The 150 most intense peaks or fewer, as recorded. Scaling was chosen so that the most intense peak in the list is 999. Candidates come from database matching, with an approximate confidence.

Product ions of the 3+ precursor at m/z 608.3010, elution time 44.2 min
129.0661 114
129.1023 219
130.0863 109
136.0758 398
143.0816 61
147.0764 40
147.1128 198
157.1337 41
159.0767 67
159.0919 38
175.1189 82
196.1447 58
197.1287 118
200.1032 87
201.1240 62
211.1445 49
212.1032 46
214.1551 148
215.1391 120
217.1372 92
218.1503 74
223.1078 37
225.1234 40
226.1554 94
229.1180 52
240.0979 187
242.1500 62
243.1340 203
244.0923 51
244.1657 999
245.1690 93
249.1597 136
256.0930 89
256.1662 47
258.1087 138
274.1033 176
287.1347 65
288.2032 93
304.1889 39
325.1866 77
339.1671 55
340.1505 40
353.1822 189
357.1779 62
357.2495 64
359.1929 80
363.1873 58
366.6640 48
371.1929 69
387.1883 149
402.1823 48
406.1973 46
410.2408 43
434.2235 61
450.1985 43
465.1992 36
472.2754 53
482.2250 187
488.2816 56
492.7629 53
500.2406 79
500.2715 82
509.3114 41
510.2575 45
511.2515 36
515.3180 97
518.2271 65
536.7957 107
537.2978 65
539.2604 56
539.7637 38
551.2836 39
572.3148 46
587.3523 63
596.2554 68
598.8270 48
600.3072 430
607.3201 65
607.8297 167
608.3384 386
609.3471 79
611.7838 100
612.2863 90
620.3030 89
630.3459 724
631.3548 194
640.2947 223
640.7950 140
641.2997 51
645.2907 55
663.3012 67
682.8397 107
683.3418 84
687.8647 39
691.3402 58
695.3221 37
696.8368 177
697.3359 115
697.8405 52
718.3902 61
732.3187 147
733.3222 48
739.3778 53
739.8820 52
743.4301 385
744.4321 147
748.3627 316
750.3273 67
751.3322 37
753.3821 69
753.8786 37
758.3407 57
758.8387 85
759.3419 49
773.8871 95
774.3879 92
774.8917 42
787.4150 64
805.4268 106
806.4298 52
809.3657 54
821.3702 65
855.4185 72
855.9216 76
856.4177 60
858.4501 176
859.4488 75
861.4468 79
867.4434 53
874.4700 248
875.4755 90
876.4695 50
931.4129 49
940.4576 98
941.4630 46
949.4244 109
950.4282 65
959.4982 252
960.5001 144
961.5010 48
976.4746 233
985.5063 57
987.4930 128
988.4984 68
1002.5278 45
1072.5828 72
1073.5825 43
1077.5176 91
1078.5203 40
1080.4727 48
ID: EQLEYSAQMIN[Deamidated]SAIPK
Chance of being right: 99%
Formula: C79H127N19O28S
Monoisotopic mass: 1821.8819 Da
Precursor error: -0.4 ppm
Share of listed intensity explained: 47%
Backbone bonds with an ion: 13 of 15
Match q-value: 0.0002
Precursor neutral mass: 1821.881 Da
Fragment matches:
129.10	y1-H2O
130.09	y1-NH3
136.08	Y immonium
147.11	y1
159.08	internal SA
200.10	internal AQ
201.12	internal IN[Deamidated]-CO
211.14	internal IP
214.16	internal QL-CO
215.14	internal LE-CO
225.12	internal LE-H2O
226.16	y2-H2O
229.12	internal IN[Deamidated]
240.10	b2-H2O
242.15	internal QL
243.13	internal LE
244.17	y2
245.17	y2 13C
249.16	y5-H2O^2+
256.09	internal N[Deamidated]SA-H2O
258.11	b2
274.10	internal N[Deamidated]SA
287.13	internal SAQ
353.18	b3-H2O
357.25	y3
371.19	b3
387.19	internal IN[Deamidated]SA
406.20	internal LEY
450.20	internal YSAQ
482.23	b4-H2O
492.76	y9-H2O^2+
500.24	b4
515.32	y5
630.35	y6
631.35	y6 13C
645.29	b5-H2O
663.30	b5
732.32	b6-H2O
733.32	b6-H2O 13C
743.43	y7
744.43	y7 13C
750.33	b6
751.33	b6 13C
821.37	b7
874.47	y8
875.48	y8 13C
931.41	b8-H2O
949.42	b8
950.43	b8 13C
985.51	y9-NH3
1002.53	y9
1080.47	b9

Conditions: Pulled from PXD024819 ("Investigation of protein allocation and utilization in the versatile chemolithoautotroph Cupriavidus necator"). The origin of the sample is Cupriavidus necator H16. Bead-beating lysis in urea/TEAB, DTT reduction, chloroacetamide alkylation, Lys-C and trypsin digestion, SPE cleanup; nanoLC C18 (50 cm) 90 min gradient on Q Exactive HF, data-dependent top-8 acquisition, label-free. Digested with trypsin. Instrument and fragmentation method: Q Exactive HF, HCD.